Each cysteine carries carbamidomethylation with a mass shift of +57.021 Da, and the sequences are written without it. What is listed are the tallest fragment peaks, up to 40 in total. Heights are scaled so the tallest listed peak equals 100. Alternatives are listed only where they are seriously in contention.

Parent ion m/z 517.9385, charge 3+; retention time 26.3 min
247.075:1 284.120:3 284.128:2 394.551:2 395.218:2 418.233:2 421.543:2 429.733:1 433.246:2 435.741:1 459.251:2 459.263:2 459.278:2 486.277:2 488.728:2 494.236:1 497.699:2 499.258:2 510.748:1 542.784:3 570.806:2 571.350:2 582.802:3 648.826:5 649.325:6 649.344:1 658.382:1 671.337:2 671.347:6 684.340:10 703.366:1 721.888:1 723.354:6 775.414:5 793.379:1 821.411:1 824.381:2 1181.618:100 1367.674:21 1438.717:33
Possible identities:
- LAADPAWRPDAAAAR: very strong, 99%
Molecular formula: C68H106N22O20 | Source protein: Protein-glutamine gamma-glutamyltransferase-like C-terminal domain-containing protein (CCNA_03887, A0A0H3IA71) | Organism: Caulobacter vibrioides | Measured neutral mass: 1550.794 Da | Residues whose order the peaks leave open: A6-R8, P9-D10, A11-R15
Fragment assignments: 1181.618 is y11 | 1438.717 is y14 | 1367.674 is y13 | 684.340 is y13^2 | 649.325 is y12^2 13C | 723.354 is int(PAWRPD) | 671.347 is y7 | 648.826 is y12^2 | 542.784 is y10^2 | 459.263 is y5

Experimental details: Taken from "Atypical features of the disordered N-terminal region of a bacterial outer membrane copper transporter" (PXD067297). The sample under study is from Caulobacter vibrioides NA1000. Sample conditions: strain: NA1000; medium: PYE. Enzyme used for proteolysis: trypsin. The instrument in this experiment was timsTOF Pro.